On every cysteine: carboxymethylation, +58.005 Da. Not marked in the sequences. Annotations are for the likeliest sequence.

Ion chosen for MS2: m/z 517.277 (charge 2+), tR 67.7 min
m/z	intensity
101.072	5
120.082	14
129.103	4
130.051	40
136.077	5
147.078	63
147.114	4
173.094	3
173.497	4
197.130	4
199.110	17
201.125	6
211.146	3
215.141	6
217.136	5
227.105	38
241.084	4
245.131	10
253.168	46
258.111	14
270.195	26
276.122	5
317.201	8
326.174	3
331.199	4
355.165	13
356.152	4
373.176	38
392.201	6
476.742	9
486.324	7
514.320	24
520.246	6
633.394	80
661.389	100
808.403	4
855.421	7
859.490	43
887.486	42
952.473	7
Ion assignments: 661.389 is b5, 633.394 is a5, 147.078 is y1, 253.168 is b2-NH3, 859.490 is a7, 887.486 is b7, 130.051 is y1-NH3, 373.176 is y3, 227.105 is int. PE, 270.195 is b2, 514.320 is b4, 199.110 is int. PE-CO, 120.082 is Imm-F, 258.111 is y2-H2O, 355.165 is y3-H2O, 245.131 is int. PF, 486.324 is a4, 392.201 is int. PFF, 520.246 is y4, 101.072 is Imm-Q, 217.136 is int. PF-CO, 276.122 is y2, 331.199 is b5 2+, 356.152 is y3-NH3
Candidate: IRPFFPEQ
Posterior probability: 0.99
Modified residues: none
Formula: C50H72N12O12
Bond coverage: 5 of 7
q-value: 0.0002
Observed mass: 1032.539 Da
Residues the ladder does not order: I1-R2, P3-F4

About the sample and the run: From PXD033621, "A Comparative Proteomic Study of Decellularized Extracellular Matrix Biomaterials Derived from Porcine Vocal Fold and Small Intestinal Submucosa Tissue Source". Taxonomy: Sus scrofa. The sample: material: small intestinal submucosa; treatment: decellularized (commercial). Digestion: trypsin. The instrument used was Orbitrap Fusion.